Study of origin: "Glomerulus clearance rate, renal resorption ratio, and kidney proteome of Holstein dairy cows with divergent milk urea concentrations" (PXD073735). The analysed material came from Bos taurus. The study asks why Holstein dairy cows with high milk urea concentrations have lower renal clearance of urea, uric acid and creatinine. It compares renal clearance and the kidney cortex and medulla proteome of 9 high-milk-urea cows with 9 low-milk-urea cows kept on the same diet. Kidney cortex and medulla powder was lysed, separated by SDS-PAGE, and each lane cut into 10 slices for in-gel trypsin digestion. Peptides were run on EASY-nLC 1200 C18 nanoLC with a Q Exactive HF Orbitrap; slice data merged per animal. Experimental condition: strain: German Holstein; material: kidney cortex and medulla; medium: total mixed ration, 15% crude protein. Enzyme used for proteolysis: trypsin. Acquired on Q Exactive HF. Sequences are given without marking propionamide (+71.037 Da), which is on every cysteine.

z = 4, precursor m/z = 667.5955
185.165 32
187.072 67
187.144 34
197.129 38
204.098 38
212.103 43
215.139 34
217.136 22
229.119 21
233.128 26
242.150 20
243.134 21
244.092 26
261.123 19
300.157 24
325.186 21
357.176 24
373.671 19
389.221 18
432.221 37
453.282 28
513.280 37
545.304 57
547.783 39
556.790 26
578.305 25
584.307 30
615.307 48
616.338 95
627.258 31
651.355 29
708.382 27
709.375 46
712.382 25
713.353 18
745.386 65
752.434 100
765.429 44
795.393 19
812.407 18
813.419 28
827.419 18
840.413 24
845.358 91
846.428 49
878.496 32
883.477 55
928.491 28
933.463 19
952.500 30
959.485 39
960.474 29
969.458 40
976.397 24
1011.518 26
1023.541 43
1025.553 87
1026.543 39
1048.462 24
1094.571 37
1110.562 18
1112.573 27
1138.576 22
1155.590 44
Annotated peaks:
187.072: b2
204.098: y2
300.157: b3
325.186: internal-PNL
357.176: y7(2+)
453.282: internal-IKPN
547.783: b10-H2O(2+)
556.790: b10(2+)
578.305: y11(2+)
713.353: y14-NH3(2+)
752.434: b7
795.393: y8-NH3
812.407: y8
846.428: b16-NH3(2+)
883.477: b8
928.491: b17(2+)
959.485: y9
1011.518: b9
1094.571: b10-H2O
1110.562: b21(2+)
1112.573: b10
1138.576: y11-NH3
1155.590: y11
Interpretation: DAIKPNLMQTLEGTPVFVHAGPFAN
Chance of being right: 0.99
Also possible: none
Modified residues: none; Elemental formula: C121H187N31O35S; Theoretical neutral mass: 2666.3527 Da; Error: +0.1 ppm; Explained intensity: 35%; Bond coverage: 12 of 24; Residues the ladder does not order: D1-A2, K4-L7, L11-T14, P15-V16, H19-G21, P22-F23, A24-N25